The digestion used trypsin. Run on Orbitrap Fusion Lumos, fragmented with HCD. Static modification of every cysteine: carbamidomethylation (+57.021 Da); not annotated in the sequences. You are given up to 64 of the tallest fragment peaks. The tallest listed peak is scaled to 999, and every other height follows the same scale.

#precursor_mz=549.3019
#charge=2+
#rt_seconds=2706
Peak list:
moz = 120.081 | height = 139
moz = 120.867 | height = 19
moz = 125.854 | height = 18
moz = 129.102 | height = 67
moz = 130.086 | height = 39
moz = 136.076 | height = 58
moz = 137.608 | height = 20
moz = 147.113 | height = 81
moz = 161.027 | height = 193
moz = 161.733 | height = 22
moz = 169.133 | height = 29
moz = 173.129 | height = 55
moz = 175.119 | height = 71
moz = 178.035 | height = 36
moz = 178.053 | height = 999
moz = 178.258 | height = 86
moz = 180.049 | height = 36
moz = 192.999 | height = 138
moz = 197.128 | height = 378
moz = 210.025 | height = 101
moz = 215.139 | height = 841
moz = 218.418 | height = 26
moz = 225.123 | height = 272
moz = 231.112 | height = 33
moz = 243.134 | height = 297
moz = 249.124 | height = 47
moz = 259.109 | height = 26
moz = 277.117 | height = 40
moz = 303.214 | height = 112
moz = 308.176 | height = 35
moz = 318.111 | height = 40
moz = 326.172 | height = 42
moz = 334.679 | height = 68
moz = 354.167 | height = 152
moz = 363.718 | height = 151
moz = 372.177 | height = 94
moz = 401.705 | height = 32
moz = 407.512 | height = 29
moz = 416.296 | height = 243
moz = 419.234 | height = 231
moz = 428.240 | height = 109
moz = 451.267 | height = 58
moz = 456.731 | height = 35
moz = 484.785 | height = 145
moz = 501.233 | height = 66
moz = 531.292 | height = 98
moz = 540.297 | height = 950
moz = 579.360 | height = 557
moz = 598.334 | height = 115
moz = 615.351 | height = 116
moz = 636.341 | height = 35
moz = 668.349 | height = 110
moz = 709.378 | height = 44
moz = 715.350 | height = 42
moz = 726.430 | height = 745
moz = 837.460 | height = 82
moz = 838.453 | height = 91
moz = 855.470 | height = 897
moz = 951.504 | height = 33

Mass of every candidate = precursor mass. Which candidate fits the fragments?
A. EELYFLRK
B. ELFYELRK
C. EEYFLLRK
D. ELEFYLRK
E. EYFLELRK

Answer: D

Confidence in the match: 0.99
Assignments:
mz,ion
540.30,precursor-H2O++
855.47,y6
215.14,a2
726.43,y5
579.36,y4
243.13,b2
225.12,b2-H2O
416.30,y3
419.23,y6-H2O++
354.17,b3-H2O
363.72,y5++
484.79,y7++
120.08,immonium F
303.21,y2
428.24,y6++
372.18,b3
838.45,y6-NH3
837.46,y6-H2O
147.11,y1
129.10,y1-H2O
501.23,b4-H2O
136.08,immonium Y
249.12,int(EF-CO)
277.12,int(EF)
130.09,y1-NH3
259.11,int(EF-H2O)